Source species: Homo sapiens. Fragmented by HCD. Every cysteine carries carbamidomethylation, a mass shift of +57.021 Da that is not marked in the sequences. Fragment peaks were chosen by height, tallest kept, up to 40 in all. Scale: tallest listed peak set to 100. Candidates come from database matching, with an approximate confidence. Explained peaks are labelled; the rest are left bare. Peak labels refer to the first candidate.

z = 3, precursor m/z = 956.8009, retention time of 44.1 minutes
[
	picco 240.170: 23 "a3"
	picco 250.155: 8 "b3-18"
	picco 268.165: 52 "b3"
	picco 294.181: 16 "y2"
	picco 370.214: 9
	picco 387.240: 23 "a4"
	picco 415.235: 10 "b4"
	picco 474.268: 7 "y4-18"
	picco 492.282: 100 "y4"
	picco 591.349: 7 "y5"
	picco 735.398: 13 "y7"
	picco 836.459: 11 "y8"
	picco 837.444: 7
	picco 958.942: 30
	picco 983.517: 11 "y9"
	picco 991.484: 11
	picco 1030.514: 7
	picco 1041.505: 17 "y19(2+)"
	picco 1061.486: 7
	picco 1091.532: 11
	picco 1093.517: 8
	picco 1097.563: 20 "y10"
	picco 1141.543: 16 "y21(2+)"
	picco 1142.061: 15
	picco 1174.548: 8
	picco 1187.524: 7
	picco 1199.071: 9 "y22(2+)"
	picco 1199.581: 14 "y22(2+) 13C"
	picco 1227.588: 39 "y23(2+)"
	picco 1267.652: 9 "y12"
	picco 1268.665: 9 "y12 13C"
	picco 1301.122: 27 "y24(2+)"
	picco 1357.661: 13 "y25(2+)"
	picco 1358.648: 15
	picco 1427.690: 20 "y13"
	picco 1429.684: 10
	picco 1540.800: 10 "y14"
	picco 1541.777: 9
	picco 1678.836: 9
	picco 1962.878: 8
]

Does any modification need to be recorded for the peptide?
No, none.

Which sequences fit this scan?
GPLFGDTVTSSEHLCGINFTGSVPTFK
Probability: 99%
Not ruled out: none close

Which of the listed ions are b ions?
b3 and b4.

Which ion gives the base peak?
m/z 492.282 is assigned as y4, that is, the last 4 residues (PTFK), charge 1+.

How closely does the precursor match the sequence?
The calculated value is m/z 956.8006, and the resulting error is +0.3 ppm.

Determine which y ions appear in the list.
y2, y4, y5, y7, y8, y9, y10, y12, y13, y14, y19, y21, y22, y23, y24 and y25.